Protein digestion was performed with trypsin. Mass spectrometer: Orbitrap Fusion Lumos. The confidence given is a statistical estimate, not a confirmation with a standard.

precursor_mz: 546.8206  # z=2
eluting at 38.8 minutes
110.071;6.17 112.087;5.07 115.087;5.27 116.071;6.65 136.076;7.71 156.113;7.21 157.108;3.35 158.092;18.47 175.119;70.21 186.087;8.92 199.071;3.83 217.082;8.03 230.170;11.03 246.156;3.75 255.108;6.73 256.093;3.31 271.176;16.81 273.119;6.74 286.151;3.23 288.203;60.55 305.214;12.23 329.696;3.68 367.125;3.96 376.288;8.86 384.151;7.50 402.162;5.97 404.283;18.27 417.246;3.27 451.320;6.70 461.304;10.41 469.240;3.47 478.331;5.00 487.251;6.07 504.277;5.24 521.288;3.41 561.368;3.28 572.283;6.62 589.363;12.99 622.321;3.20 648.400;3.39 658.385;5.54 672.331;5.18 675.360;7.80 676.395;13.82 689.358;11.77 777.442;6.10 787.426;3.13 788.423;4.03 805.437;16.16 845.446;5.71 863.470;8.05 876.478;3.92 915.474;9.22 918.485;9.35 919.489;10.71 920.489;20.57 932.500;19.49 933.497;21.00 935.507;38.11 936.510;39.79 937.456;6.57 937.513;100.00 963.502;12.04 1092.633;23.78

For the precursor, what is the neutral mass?
Evaluating 2 × (m/z − 1.00728) gives 1091.627 Da.

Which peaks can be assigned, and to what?
175.119 y1, 288.203 y2, 417.246 y3, 504.277 y4, 689.358 y6, 404.283 b1, 461.304 b2, 589.363 b3, 676.395 b4, 805.437 b5, 157.108 y1-H2O, 158.092 y1-NH3, 271.176 y2-NH3, 487.251 y4-NH3, 672.331 y6-NH3, 658.385 b4-H2O, 787.426 b5-H2O, 376.288 a1, 561.368 a3, 648.400 a4, 777.442 a5, 1092.633 p, 255.108 internal-GQS-H2O, 273.119 internal-GQS, 402.162 internal-GQSE, 112.087 immonium R-NH3, 305.214 intact tag

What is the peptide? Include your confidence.
1. (+304.21)-VGQSEIR [near certain, 99%]

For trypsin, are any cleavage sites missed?
None present.

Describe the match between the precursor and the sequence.
Calculated m/z 546.8203 implies an error of +0.6 ppm.

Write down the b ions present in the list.
b1, b2, b3, b4 and b5.

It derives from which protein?
E3 ubiquitin-protein ligase HUWE1 (Huwe1, Q7TMY8), residues 912 to 918.